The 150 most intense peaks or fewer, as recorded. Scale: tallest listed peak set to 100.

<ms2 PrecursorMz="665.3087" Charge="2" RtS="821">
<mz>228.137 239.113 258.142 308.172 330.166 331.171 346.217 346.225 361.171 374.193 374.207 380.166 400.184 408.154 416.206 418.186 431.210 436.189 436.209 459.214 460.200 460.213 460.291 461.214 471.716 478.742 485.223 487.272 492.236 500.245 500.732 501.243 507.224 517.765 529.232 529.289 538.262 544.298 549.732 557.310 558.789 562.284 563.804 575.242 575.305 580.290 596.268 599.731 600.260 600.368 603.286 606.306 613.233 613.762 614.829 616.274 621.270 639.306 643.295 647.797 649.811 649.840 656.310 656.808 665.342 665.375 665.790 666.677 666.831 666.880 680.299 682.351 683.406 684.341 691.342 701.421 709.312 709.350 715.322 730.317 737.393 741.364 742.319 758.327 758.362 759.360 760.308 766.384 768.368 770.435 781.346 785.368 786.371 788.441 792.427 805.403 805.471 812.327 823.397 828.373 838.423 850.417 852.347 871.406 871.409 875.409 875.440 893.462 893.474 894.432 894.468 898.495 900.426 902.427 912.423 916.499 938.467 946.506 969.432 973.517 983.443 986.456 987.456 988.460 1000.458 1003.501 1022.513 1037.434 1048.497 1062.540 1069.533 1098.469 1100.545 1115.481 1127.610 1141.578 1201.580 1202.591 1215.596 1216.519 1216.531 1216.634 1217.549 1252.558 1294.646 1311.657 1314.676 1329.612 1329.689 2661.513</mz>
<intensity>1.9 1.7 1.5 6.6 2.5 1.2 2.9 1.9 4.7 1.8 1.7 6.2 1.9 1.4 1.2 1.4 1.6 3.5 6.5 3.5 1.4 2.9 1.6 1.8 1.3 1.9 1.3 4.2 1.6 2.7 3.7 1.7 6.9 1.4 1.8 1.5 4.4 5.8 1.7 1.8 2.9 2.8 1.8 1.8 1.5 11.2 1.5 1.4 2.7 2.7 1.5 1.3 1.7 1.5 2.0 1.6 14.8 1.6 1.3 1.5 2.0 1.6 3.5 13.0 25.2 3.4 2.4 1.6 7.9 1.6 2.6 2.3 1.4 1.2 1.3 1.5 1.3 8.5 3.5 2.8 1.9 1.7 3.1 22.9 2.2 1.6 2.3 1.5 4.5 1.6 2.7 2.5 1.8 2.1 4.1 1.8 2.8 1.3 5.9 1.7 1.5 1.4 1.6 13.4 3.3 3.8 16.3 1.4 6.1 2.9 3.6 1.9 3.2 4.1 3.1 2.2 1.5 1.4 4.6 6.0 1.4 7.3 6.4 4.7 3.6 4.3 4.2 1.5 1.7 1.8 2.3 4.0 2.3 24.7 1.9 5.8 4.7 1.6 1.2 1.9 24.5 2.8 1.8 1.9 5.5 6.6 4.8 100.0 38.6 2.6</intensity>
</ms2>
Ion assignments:
258.142	y(2)-H2O
330.166	b(3)
331.171	b(3) isotope
436.189	y(3)
436.209	y(7)++
459.214	b(4)
500.732	y(8)++
507.224	y(4)
549.732	y(9)-NH3++
600.260	y(10)-NH3++
621.270	y(5)
656.310	p-H2O++
691.342	b(6)-H2O
709.350	b(6)
758.327	y(6)
823.397	b(7)
871.409	y(7)
894.432	b(8)
1000.458	y(8)
1037.434	b(9)-NH3
1098.469	y(9)-NH3
1115.481	y(9)
1216.531	y(10)
1329.612	p
What it could be:
* LTDELHNAC(cam)EK (prob. 99%)
Mods: carbamidomethylation on C9; Chemical formula: C54H88N16O21S; Monoisotopic mass: 1328.6031 Da; Intensity explained: 37%; Source protein: Uncharacterized protein (EDS130_LOCUS40436, A0A815QMK4); Protein positions: 430-440; Order not fixed by the main ion series: C9-K11

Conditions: The sample derives from Adineta vaga. Experimental condition: material: whole animal soluble protein extract. The digestion used trypsin. The instrument was timsTOF Pro.